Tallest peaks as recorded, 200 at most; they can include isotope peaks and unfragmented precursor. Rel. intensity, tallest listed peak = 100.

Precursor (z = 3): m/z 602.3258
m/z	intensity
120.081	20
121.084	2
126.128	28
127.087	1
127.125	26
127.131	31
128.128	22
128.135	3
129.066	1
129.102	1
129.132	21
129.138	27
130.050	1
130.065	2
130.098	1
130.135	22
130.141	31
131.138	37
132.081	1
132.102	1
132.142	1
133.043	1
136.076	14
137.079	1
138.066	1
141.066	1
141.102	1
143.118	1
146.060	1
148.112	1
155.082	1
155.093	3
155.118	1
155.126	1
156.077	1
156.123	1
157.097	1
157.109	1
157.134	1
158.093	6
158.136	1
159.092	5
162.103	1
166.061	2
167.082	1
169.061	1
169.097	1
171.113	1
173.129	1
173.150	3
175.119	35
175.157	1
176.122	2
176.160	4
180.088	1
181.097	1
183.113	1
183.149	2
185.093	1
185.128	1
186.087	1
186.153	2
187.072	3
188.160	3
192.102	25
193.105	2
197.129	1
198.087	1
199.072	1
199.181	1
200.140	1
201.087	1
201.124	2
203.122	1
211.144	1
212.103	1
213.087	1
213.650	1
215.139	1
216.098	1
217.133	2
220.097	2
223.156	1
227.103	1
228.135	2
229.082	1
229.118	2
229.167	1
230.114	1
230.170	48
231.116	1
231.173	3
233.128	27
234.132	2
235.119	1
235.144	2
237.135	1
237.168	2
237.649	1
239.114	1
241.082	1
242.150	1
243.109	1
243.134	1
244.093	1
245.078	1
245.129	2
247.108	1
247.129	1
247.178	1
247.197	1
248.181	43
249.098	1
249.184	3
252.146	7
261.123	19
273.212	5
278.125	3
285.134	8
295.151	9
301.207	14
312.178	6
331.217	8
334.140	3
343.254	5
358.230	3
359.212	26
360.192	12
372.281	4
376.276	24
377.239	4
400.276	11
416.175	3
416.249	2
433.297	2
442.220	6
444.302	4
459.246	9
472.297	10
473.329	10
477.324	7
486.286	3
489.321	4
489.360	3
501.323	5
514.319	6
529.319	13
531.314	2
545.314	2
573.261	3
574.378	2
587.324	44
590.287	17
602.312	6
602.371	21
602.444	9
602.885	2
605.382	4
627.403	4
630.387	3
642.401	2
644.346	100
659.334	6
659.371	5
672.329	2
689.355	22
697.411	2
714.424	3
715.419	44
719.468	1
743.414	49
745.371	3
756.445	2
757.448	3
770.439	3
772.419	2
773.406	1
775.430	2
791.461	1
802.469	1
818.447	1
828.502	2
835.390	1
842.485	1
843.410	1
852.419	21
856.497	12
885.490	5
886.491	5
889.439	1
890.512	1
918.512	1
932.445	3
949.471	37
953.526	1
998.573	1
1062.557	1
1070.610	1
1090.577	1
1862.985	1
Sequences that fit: {"(+229.16)-EIN(+0.98)GVLPYVMFHR": "almost certain"}
Modified residues: a TMT 6/10/11-plex tag on the N-terminus and deamidation on N3
Calculated monoisotopic mass: 1803.9545 Da
Backbone bonds with an ion: 12 of 12
Precursor neutral mass: 1803.956 Da
Fragment matches:
b4: 644.346
b5: 743.414
cleaved tag: 230.170
b3: 587.324
a5: 715.419
reporter ion: 131.138
y7: 949.471
y1: 175.119
reporter ion: 127.131
reporter ion: 130.141
reporter ion: 126.128
int(PY-CO): 233.128
reporter ion: 129.138
reporter ion: 127.125
b1: 359.212
y5: 689.355
reporter ion: 128.128
reporter ion: 130.135
reporter ion: 129.132
y6: 852.419
Imm-F: 120.081
int(PY): 261.123
y4: 590.287
Imm-Y: 136.076
int(PYV): 360.192
b6: 856.497
b2: 472.297
y2-NH3: 295.151
y3: 459.246
int(FH): 285.134
a1: 331.217
y3-NH3: 442.220
y1-NH3: 158.093
y2: 312.178
a2: 444.302
y7-NH3: 932.445
y4-NH3: 573.261
cleaved tag+i: 231.173
int(MFH): 416.175
reporter ion: 128.135
Imm-F+i: 121.084
int(LP-CO): 183.149
y5-NH3: 672.329
int(PY-CO)+i: 234.132
int(IN(+0.98)-CO): 201.124
a6: 828.502
y1+i: 176.122
int(IN(+0.98)): 229.118
int(LP): 211.144
reporter ion+i: 132.142
Imm-Y+i: 137.079
y6-NH3: 835.390
y1-H2O: 157.109
int(VM-CO): 203.122
y8: 1062.557
int(GV-CO): 129.102
int(GV): 157.097
int(VM): 231.116

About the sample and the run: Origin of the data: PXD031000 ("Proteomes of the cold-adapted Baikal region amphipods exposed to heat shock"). Sample details: organism: Eulimnogammarus cyaneus; material: whole body; mixed conditions: heat shock (24.6 °C, 24 h), control 6 °C before and after exposition, pooled reference. The protease here was trypsin. Measurements were performed with Q Exactive as the instrument. Peaks come from MaxQuant's processed lists, in which most multiply charged fragments are given as 1+.